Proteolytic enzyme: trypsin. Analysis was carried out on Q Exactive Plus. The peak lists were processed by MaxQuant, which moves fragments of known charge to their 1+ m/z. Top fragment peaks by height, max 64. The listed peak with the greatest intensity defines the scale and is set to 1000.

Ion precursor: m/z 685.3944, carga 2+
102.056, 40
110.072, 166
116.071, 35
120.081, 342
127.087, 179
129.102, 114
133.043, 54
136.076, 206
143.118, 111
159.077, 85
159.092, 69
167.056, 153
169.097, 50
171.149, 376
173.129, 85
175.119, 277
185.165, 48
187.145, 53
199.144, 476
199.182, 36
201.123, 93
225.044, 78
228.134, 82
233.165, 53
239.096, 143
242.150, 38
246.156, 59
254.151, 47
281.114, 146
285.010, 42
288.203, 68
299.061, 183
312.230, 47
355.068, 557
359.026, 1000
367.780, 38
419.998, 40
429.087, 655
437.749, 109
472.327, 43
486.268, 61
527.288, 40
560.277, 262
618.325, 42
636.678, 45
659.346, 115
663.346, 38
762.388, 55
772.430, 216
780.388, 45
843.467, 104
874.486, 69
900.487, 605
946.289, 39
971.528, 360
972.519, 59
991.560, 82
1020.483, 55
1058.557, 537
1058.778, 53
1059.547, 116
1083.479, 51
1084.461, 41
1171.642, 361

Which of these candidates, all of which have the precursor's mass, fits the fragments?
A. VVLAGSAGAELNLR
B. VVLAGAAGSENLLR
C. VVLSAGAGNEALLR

Candidate C, VVLSAGAGNEALLR. b and y ions with a match: 8 for A, 6 for B and 12 for C.

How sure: confident, 99%
Peaks accounted for:
y1: 175.12
y2: 288.20
y4: 472.33
y7: 772.43
y8: 843.47
y9: 900.49
y10: 971.53
y10 2+: 486.27
y11: 1058.56
y12: 1171.64
b2: 199.14
b3: 312.23
a2: 171.15
Imm-E: 102.06